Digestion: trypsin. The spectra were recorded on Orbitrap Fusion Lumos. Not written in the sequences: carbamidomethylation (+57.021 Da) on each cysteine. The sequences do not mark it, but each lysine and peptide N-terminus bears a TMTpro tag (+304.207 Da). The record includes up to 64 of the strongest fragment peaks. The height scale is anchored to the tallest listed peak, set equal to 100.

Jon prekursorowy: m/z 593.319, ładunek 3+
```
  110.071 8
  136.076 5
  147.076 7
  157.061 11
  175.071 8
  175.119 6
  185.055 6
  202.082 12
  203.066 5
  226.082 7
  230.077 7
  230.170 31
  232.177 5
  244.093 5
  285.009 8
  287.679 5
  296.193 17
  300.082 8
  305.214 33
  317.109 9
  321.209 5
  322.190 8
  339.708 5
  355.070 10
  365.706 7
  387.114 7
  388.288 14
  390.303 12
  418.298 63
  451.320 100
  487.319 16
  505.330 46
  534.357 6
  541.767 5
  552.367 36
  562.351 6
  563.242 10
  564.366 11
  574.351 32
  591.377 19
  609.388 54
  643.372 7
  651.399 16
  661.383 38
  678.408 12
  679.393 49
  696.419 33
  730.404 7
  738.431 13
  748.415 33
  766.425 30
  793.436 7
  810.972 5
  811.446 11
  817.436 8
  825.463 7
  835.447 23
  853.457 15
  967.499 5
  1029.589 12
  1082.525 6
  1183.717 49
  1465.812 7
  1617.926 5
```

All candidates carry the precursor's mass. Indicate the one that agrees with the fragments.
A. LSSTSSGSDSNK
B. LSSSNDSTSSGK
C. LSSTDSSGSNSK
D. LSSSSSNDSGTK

It is D, LSSSSSNDSGTK. Count of matched b and y ions: 3 for A, 5 for B, 3 for C and 12 for D.

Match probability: 99%
Ions assigned: y1 = 451.320, y2 = 552.367, y3 = 609.388, y4 = 696.419, y5 = 811.446, b1 = 418.298, b2 = 505.330, b4 = 679.393, b5 = 766.425, b6 = 853.457, b7 = 967.499, b8 = 1082.525, y2-H2O = 534.357, y3-H2O = 591.377, y3-H2O²⁺ = 296.193, y4-H2O = 678.408, y4-H2O²⁺ = 339.708, y5-H2O = 793.436, y8-NH3²⁺ = 541.767, b2-H2O = 487.319, b3-H2O = 574.351, b4-H2O = 661.383, b5-H2O = 748.415, b6-H2O = 835.447, a1 = 390.303, a3 = 564.366, a4 = 651.399, a5 = 738.431, a6 = 825.463, int(SS-CO) = 147.076, int(SS-H2O) = 157.061, int(SS) = 175.071, int(DS-H2O) = 185.055, int(SN) = 202.082, int(DS) = 203.066, int(ND) = 230.077, int(SND) = 317.109, whole tag = 305.214